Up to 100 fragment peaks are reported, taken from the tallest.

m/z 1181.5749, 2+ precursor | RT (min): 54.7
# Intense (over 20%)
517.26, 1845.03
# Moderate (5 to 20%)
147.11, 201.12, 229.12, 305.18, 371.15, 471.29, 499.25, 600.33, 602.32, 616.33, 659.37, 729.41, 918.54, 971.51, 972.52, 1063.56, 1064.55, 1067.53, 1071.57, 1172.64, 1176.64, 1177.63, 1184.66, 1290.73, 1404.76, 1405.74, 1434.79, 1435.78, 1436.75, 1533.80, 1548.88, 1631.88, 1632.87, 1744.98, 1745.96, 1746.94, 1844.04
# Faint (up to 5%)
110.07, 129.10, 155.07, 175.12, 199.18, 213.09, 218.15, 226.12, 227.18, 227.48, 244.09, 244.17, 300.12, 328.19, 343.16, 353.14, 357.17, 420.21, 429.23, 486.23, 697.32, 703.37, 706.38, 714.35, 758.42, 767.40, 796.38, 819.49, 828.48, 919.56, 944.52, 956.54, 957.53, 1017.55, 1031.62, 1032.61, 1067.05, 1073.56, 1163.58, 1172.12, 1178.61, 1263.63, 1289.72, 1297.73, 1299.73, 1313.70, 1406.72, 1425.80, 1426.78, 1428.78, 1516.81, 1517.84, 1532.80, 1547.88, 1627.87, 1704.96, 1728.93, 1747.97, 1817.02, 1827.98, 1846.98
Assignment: AGMSMEQAQELLEWVSTPQVK (very likely, 90%)
Chemical formula: C102H164N26O34S2 | Calculated monoisotopic mass: 2361.1345 Da | Error: +0.3 ppm | Explained intensity: 7% | Cleavages seen: 8 of 20 | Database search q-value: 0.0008 | From protein: Glutathione S-transferase kappa (GSTK1, A0AAA9TW47) | Residues: 145-165 | Species: Bos taurus | Measured neutral mass: 2361.135 Da
Assigned peaks: 147.11 y1, 471.29 y4, 659.37 y6, 944.52 y8, 1073.56 y9, 1299.73 y11, 1428.78 y12, 1627.87 y14, 129.10 y1-H2O, 706.38 y12-NH3++

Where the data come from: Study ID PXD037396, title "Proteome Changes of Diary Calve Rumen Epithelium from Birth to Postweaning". Sample source (organism): Bos taurus. Recorded for this sample: strain: Holstein; material: rumen epithelium. Digestion was done with trypsin. Fragmentation was carried out by HCD, with Q Exactive HF as the instrument.